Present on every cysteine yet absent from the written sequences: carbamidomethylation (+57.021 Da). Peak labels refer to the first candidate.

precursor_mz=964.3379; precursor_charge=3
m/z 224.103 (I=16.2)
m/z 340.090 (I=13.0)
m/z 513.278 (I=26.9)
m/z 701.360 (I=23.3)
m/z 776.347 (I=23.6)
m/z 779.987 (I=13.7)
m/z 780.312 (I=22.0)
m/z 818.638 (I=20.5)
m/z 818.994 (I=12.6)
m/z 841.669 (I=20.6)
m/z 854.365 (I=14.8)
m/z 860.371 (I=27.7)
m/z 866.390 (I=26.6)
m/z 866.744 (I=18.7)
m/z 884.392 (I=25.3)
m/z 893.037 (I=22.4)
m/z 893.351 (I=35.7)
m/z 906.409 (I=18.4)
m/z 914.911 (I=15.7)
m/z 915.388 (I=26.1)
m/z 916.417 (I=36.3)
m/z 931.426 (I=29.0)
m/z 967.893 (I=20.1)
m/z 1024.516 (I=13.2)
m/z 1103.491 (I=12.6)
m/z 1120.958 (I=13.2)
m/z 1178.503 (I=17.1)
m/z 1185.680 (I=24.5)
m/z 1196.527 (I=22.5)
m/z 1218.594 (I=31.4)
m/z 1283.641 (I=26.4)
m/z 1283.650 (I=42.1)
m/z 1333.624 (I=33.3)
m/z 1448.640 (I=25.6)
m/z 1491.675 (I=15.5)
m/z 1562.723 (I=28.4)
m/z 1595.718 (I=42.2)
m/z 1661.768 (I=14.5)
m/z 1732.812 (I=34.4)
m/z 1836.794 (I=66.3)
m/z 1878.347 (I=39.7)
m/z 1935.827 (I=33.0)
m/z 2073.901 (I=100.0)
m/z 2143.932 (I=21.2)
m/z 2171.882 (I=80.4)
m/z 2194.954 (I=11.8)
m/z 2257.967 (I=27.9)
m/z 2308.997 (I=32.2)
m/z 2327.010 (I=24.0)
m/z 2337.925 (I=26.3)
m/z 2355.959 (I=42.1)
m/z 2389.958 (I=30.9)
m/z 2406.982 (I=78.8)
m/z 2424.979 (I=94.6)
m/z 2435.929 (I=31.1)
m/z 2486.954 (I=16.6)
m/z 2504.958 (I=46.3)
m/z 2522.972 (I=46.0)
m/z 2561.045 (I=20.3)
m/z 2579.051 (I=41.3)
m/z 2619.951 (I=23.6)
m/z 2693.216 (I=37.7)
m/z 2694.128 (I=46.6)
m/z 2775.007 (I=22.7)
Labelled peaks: y(5) 513.278, y(7) +ST 701.360, y(10) +HSV 1024.516, y(12) +GH 1218.594, y(13) +D 1333.624, y(14) +D 1448.640, y(15) +F 1595.718, y(17)++ +GD 884.392, y(18)++ +S[Phospho] 967.893, b(3) +ATS[Phospho] 340.090, y(18)-H3PO4 1836.794
Best candidate: ATS[Phospho]PS[Phospho]SS[Phospho]VS[Phospho]GDFDDGHHSVSTPGPSR [very low, 30%]; else AT[Phospho]S[Phospho]PS[Phospho]SSVS[Phospho]GDFDDGHHSVSTPGPSR [very low, 15%]; else AT[Phospho]SPS[Phospho]S[Phospho]SVS[Phospho]GDFDDGHHSVSTPGPSR [very low, 10%]; else AT[Phospho]S[Phospho]PSSS[Phospho]VS[Phospho]GDFDDGHHSVSTPGPSR [very low, 10%]
Same sequence; the site is what is uncertain.
Precursor neutral mass: 2889.992 Da

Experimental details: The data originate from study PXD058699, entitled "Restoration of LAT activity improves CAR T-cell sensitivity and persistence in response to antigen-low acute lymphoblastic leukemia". The sample was sourced from Homo sapiens. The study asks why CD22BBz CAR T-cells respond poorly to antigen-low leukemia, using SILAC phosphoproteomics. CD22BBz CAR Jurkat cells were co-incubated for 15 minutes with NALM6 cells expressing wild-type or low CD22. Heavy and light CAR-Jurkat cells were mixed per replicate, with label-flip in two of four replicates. The proteins underwent trypsin digestion. The instrument was Q Exactive HF-X. Note that fragments of known charge are reported as if singly charged.